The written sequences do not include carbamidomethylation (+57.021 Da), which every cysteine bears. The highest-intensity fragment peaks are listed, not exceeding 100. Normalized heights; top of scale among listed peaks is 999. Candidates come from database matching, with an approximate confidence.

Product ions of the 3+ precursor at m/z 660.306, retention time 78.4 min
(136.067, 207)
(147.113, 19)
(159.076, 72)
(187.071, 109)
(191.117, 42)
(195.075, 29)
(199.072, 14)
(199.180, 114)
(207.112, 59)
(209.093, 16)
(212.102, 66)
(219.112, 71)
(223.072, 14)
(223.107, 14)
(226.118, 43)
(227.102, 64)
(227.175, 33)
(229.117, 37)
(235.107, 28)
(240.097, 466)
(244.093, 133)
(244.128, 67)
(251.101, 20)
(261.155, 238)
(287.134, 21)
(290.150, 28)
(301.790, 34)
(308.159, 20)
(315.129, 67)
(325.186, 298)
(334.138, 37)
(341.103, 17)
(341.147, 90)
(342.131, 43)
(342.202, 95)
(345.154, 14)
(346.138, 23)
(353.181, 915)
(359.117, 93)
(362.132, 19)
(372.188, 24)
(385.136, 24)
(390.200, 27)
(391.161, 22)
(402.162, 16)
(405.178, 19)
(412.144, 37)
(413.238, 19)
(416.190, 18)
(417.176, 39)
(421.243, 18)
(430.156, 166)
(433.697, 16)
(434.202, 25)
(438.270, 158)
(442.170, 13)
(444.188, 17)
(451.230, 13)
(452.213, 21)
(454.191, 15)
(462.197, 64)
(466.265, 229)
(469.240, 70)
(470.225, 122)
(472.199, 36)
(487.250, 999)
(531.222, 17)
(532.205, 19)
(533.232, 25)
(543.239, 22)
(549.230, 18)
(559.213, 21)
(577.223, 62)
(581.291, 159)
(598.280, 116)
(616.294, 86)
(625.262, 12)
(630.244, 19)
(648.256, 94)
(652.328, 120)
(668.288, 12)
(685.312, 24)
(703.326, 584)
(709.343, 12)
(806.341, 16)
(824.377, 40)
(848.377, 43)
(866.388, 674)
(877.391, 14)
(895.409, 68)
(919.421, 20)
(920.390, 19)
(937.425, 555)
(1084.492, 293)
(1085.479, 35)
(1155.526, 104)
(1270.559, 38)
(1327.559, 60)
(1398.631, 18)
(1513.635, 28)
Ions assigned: 147.11: y1 +K, 261.16: y2 +N, 390.20: y3 +E, 487.25: y4 +P, 244.13: y4(2+), 616.29: y5 +E, 703.33: y6 +S, 866.39: y7 +Y, 433.70: y7(2+), 937.43: y8 +A, 1084.49: y9 +F, 1155.53: y10 +A, 1270.56: y11 +D, 1513.64: y14 +DAG, 240.10: b2 +(-17.03)-QQ, 353.18: b3 +L, 466.27: b4 +I, 581.29: b5 +D, 652.33: b6 +A, 709.34: b7 +G, 824.38: b8 +D, 895.41: b9 +A, 372.19: y3-18, 469.24: y4-18, 470.23: y4-17, 598.28: y5-18, 685.31: y6-18, 848.38: y7-18, 919.42: y8-18, 920.39: y8-17, 223.07: b2-17, 212.10: a2, 325.19: a3, 438.27: a4, 159.08: int DA-28, 187.07: int DA, 191.12: int AF-28, 199.18: int LI-28, 207.11: int AY-28, 209.09: int EP-18, 219.11: int AF, 223.11: int YS-28, 227.10: int EP, 227.18: int LI, 229.12: int ID, 235.11: int AY, 244.09: int EN, 251.10: int YS, 290.15: int AFA, 315.13: int AGDA, 334.14: int DAF, 341.15: int PEN, 342.20: int LID, 359.12: int DAGD, 391.16: int GDAF, 405.18: int DAFA, 413.24: int LIDA
Interpretation: (-17.03)-QQLIDAGDAFAYSEPENK
ID confidence: almost certain
Modified residues: cyclisation to pyroglutamate on the N-terminus | Elemental formula: C87H127N21O32 | Calculated monoisotopic mass: 1977.8956 Da | Share of listed intensity explained: 84% | Cleavages seen: 16 of 17 | Taxon: Sordaria macrospora | Order not shown by the fragments: Q1-Q2

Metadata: The sample was obtained from Sordaria macrospora. Sample conditions: strain: R19027 (wild type); genotype: wild type; genome: PRJNA391581; material: mycelium; time: 7 days; medium: BMM liquid medium; method: trypsin digestion, pH 8. Proteins were subjected to digestion with trypsin.